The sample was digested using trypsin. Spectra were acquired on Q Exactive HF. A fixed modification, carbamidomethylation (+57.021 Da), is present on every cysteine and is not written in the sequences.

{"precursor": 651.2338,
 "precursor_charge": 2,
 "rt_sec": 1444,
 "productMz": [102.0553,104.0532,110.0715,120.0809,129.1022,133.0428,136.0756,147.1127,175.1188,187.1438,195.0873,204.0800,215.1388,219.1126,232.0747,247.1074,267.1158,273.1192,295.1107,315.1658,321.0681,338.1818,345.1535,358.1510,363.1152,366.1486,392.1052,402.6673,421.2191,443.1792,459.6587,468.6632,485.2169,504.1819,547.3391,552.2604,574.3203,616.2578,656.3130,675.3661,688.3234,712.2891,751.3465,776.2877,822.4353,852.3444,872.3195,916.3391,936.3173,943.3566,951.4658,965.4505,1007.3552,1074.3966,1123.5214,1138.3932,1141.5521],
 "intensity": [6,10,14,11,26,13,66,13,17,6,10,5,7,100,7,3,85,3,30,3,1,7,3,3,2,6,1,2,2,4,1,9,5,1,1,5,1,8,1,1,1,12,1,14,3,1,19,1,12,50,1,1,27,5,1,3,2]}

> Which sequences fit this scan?
YMACCMM(ox)YR
Certainty: highly likely

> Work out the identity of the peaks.
104.0532 (imm. M), 133.0428 (imm. C(cam)), 136.0756 (imm. Y), 175.1188 (y1), 204.0800 (int AC-CO), 232.0747 (int AC), 267.1158 (a2), 295.1107 (b2), 321.0681 (int CC), 338.1818 (y2), 363.1152 (int MAC), 366.1486 (b3), 392.1052 (int ACC), 421.2191 (y3-CH4SO), 468.6632 (y6++), 485.2169 (y3), 504.1819 (y7++), 552.2604 (y4-CH4SO), 616.2578 (y4), 712.2891 (y5-CH4SO), 776.2877 (y5), 872.3195 (y6-CH4SO), 936.3173 (y6), 943.3566 (y7-CH4SO), 1007.3552 (y7), 1074.3966 (y8-CH4SO), 1138.3932 (y8)

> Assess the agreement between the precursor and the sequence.
The calculated m/z comes out at 651.2338, for an error of -0.1 ppm.